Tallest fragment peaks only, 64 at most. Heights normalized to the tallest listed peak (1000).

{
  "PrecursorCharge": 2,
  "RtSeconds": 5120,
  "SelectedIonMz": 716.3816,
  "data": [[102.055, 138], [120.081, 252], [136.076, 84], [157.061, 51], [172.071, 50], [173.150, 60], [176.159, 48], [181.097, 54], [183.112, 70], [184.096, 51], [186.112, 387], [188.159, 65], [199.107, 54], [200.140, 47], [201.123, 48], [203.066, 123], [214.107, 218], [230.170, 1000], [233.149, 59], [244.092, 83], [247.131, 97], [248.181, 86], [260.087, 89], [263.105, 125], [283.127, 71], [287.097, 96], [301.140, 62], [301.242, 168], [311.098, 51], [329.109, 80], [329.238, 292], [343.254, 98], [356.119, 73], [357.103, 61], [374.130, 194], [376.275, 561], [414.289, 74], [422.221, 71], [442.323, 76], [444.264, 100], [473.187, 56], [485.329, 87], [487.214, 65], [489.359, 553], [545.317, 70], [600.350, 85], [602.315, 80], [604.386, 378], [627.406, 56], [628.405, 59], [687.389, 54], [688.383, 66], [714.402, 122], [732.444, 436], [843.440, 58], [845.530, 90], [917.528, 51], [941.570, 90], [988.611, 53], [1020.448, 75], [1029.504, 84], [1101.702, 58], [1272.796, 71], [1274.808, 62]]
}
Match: [+229.1629]-AIADNEADAVTL
Estimated probability: 0.80
Marked peaks: {"102.06": "E immonium", "230.17": "whole tag", "233.15": "y2", "414.29": "b2", "485.33": "b3", "600.35": "b4", "714.40": "b5", "843.44": "b6", "1029.50": "b8"}

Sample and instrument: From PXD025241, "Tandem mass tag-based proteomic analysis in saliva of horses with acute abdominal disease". The sample comes from Equus caballus. Recorded for this sample: material: saliva; mixed conditions: acute abdominal disease and healthy horses with pooled internal standard. Protease used: trypsin. Acquired on Q Exactive Plus.